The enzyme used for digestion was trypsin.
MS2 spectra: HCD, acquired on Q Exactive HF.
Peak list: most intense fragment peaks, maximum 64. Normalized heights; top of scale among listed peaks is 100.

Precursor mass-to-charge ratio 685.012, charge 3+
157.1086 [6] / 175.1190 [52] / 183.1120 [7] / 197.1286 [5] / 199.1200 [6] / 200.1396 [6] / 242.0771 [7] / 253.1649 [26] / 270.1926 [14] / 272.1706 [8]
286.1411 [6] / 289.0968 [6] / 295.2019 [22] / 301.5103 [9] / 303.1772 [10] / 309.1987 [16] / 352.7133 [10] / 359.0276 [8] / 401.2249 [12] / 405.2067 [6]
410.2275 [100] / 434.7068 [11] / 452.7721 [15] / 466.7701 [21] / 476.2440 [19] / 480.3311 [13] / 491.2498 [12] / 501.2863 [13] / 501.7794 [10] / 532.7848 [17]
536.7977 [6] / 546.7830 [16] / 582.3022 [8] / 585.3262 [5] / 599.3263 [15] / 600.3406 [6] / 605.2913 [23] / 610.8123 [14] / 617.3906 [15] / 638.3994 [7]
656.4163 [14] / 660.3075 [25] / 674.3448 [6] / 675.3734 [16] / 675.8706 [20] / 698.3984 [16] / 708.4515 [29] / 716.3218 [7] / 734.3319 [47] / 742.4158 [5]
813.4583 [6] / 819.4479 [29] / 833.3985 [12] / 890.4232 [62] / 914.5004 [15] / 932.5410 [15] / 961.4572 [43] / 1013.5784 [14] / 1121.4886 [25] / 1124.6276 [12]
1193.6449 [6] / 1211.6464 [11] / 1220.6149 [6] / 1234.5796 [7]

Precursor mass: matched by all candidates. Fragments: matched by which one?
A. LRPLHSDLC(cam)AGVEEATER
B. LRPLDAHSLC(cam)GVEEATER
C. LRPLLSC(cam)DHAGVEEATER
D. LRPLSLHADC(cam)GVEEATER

Option A.

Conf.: firm, 99%
Assignments:
y1 +R 175.1190
y3 +TE 405.2067
y4 +A 476.2440
y5 +E 605.2913
y6 +E 734.3319
y7 +V 833.3985
y8 +G 890.4232
y9 +A 961.4572
y10 +C(cam) 1121.4886
y11 +L 1234.5796
b2 +LR 270.1926
b4 +PL 480.3311
b5 +H 617.3906
b5++ 309.1987
b6++ +S 352.7133
b7 +D 819.4479
b7++ 410.2275
b8 +L 932.5410
b8++ 466.7701
b9++ +C(cam) 546.7830
b10++ +A 582.3022
b11 +G 1220.6149
b11++ 610.8123
y1-H2O 157.1086
y6-H2O 716.3218
b2-NH3 253.1649
b7-H2O++ 401.2249
int GVE 286.1411
int C(cam)AG 289.0968
Likely co-fragmented peptide: RSPGFDHALVLR, charge 2, m/z 684.38; its peaks: b6 660.3075, y6 708.4515, y10 1124.6276, b11 1193.6449, y11 1211.6464